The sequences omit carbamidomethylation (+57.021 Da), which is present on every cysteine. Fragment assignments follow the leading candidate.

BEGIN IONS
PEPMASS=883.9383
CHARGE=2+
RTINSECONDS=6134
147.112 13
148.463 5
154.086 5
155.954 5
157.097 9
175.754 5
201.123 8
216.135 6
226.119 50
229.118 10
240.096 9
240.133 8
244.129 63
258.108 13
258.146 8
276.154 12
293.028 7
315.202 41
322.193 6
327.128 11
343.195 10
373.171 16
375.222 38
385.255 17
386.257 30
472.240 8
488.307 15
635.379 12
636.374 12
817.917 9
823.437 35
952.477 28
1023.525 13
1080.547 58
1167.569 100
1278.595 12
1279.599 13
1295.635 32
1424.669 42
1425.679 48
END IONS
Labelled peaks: y(1) +K (147.112), y(2) +E (276.154), y(3) +V (375.222), y(4) +I (488.307), y(5) +F (635.379), y(7) +GM (823.437), y(8) +E (952.477), y(9) +A (1023.525), y(10) +G (1080.547), y(11) +S (1167.569), y(12) +Q (1295.635), y(13) +E (1424.669), b(3) +VSG (244.129), b(4) +V (343.195), b(5) +E (472.240), y(2)-H2O (258.146), y(12)-NH3 (1278.595), b(3)-H2O (226.119), a(3) (216.135), a(4) (315.202), int GV (157.097), int VE-CO (201.123), int VE (229.118), int EQ-H2O (240.096), int EQ (258.108), int SGVE (373.171), y(12)-NH3 13C (1279.599), y(13) 13C (1425.679)
Peptide candidates: {"VSGVEQSGAEGMFIVEK": "secure"}
Calculated monoisotopic mass: 1765.8557 Da
Error: +3.6 ppm
Backbone bonds with an ion: 13 of 16
From protein: DUF4097 domain-containing protein (Bd2093, Q6MLC0)
Protein positions: 59-75
Taxon: Bdellovibrio bacteriovorus
Observed mass: 1765.862 Da
Residues the ladder does not order: V1-G3, G11-M12

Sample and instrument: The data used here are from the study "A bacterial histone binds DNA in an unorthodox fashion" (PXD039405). Sample conditions: organism: Bdellovibrio bacteriovorus; material: cells; extract: whole cell extract; method: Q Exactive, HCD, 120 min gradient. Enzymatic digestion was performed using trypsin. The method of fragmentation was HCD.